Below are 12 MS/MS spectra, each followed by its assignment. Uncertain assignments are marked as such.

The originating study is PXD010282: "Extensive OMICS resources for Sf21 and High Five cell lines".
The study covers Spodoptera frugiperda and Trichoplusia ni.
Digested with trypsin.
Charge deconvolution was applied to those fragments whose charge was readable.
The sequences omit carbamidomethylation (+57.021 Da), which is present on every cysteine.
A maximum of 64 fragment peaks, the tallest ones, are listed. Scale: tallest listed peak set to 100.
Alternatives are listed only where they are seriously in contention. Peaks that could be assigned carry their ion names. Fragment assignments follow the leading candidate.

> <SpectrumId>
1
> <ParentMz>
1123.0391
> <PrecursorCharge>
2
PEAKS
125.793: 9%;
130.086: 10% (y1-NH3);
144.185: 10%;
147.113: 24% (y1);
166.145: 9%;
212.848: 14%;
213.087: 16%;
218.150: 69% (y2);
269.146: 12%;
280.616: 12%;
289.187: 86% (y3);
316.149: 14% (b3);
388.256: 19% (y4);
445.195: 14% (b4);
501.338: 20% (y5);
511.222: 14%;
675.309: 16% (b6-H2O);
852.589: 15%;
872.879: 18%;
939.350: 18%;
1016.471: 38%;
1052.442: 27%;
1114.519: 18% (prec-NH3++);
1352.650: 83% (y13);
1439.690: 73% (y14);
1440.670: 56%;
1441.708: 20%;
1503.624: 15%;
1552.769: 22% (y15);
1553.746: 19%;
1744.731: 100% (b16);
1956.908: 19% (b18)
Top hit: VDTETFLSPDTCGGIELVAAK and a sodium ion in place of a proton (+21.982 Da), position not fixed by the fragments [90%]
Precursor neutral mass: 2244.064 Da

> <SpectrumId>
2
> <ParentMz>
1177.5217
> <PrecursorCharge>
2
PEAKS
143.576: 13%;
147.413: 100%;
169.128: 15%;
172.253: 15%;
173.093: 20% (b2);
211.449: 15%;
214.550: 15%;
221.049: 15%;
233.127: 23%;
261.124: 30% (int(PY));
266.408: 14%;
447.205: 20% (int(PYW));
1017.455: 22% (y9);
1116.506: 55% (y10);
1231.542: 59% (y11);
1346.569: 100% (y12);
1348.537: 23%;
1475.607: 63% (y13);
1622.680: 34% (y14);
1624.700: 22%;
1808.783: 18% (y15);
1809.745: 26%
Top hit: TALPYWFEN[+0.9840]DVGSNNSGYYR [90%]
Theoretical neutral mass: 2353.0287 Da
Error: +0.0 ppm
Precursor neutral mass: 2353.029 Da

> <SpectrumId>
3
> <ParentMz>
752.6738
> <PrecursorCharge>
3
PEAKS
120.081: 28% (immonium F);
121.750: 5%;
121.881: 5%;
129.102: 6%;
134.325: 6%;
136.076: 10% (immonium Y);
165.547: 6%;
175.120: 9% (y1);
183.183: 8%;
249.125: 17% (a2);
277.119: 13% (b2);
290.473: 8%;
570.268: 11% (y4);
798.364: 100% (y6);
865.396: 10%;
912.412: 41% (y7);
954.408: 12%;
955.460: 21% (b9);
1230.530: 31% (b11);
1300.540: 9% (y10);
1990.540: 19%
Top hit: FEAALHSAQCDINPMTYMR as its M+1 isotope [90%]
Theoretical neutral mass: 2253.9969 Da
Precursor neutral mass: 2255.000 Da (M+1 peak)

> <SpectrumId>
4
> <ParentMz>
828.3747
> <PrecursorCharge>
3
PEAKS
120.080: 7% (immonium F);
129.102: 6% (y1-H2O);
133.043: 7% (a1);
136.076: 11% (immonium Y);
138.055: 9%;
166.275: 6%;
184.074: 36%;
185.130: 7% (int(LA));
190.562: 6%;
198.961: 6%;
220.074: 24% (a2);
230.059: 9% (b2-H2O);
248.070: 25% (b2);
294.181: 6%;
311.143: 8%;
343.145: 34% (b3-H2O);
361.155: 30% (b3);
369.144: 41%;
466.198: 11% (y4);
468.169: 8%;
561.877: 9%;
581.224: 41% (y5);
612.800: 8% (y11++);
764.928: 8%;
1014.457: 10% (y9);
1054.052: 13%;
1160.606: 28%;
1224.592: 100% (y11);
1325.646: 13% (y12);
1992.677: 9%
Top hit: CSLAESEYFATPITFGKN[+0.9840]GM[+15.9949]DK [90%]
Theoretical neutral mass: 2482.1032 Da
Error: -0.4 ppm
Precursor neutral mass: 2482.102 Da

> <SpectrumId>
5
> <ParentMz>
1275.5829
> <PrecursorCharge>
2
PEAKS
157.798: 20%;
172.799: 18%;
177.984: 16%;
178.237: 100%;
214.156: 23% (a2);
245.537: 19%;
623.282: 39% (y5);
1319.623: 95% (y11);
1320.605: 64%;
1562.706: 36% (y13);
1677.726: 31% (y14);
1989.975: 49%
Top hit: QIVEDTSVDNEPDEELISEMTR as its M+1 isotope [60%]; else none of these [40%]
Precursor neutral mass: 2549.151 Da (M+1 peak)

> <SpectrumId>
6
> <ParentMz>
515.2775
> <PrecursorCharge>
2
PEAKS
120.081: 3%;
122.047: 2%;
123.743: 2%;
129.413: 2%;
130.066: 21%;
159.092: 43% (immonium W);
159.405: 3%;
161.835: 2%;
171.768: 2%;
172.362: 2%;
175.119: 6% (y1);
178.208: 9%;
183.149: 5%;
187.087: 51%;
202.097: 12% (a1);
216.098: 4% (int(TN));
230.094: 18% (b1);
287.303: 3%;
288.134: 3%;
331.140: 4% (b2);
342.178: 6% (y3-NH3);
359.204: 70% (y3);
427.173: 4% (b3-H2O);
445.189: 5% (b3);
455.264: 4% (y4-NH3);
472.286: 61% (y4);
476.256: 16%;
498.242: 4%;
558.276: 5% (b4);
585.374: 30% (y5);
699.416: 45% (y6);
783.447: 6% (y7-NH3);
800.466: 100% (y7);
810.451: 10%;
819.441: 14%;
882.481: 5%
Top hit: [+43.0058]-WTNLLPSR [90%]
Theoretical neutral mass: 1028.5403 Da
Error: +0.1 ppm
Precursor neutral mass: 1028.540 Da

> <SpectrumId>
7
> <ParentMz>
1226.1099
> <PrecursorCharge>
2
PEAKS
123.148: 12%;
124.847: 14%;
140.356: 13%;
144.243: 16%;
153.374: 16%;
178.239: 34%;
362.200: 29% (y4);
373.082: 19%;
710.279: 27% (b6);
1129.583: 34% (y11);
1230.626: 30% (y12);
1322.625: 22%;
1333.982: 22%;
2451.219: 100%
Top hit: MQEGTYIFHLTPQQATEIASGK as its M+1 isotope [60%]; else none of these [40%]
Precursor neutral mass: 2450.205 Da (M+1 peak)

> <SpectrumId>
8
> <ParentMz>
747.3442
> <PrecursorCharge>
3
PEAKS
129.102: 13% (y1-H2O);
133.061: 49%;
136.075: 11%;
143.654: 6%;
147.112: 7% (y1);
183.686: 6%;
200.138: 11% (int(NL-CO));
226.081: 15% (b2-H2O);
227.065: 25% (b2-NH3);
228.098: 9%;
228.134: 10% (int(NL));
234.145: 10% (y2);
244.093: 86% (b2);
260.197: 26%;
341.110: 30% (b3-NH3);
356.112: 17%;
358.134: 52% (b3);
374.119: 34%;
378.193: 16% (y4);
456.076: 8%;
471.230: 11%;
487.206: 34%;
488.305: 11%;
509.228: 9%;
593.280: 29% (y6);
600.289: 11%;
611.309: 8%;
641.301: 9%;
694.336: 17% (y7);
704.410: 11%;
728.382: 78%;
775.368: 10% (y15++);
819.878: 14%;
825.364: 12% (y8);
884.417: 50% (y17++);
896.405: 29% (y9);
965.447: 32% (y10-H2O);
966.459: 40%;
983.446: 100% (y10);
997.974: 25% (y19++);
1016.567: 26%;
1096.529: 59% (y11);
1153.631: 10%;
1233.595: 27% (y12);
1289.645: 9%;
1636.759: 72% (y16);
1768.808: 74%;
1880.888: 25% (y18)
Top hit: DQNLMSSTQHLSAMTSQGSSK as its M+2 isotope [99%]
Theoretical neutral mass: 2237.0052 Da
Precursor neutral mass: 2239.011 Da (M+2 peak)

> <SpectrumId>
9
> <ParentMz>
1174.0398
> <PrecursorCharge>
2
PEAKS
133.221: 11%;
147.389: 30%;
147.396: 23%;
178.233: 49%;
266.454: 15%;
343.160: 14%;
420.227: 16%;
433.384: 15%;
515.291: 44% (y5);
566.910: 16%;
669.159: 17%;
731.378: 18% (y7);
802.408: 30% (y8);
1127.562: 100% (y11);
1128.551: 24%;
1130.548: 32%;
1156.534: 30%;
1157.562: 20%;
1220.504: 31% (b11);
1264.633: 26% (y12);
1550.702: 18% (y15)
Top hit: AGYGVYWGDNHPLN[+0.9840]ASEPVSGR [85%]; else none of these [15%]
Theoretical neutral mass: 2346.0665 Da
Error: -0.6 ppm
Precursor neutral mass: 2346.065 Da

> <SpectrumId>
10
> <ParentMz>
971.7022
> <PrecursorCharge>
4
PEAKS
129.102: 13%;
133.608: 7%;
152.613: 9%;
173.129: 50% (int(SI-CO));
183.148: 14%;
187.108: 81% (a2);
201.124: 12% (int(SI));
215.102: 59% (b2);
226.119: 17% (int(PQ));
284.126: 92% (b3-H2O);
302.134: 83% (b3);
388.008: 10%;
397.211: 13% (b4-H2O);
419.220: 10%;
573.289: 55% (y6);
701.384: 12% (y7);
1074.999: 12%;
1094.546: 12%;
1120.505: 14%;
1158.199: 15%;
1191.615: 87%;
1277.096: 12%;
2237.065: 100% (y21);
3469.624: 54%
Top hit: DVSITN[+0.9840]GCENQNVSKPQSSNDEVSHLNEVKPIASDA [35%]; else DVSITNGCENQN[+0.9840]VSKPQSSNDEVSHLNEVKPIASDA [5%]; else DVSITNGCEN[+0.9840]QNVSKPQSSNDEVSHLNEVKPIASDA [5%]; else none of these [55%]
Precursor neutral mass: 3882.780 Da

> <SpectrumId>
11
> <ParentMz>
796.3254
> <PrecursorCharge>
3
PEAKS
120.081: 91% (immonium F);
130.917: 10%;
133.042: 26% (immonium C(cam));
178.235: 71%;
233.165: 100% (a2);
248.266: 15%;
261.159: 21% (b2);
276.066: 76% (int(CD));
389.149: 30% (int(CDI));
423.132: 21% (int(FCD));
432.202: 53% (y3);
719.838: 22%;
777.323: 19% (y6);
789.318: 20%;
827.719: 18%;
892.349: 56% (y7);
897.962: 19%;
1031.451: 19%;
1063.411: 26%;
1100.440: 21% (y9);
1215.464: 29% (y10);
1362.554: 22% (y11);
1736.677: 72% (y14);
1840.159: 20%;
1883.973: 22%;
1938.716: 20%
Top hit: LFCDICDVFDAHDTEDCPR as its M+2 isotope [90%]
Theoretical neutral mass: 2383.9508 Da
Precursor neutral mass: 2385.954 Da (M+2 peak)

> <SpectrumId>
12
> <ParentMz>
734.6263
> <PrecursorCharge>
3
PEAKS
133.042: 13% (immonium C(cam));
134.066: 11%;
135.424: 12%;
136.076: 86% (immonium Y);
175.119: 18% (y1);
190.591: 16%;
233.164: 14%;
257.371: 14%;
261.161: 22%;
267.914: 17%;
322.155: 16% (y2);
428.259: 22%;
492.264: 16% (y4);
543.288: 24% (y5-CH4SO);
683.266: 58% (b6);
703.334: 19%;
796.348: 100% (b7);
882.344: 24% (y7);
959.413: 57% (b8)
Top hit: DLSHDDLYAECDCN[+0.9840]GIM[+15.9949]R as its M+1 isotope [80%]; else none of these [20%]
Precursor neutral mass: 2200.857 Da (M+1 peak)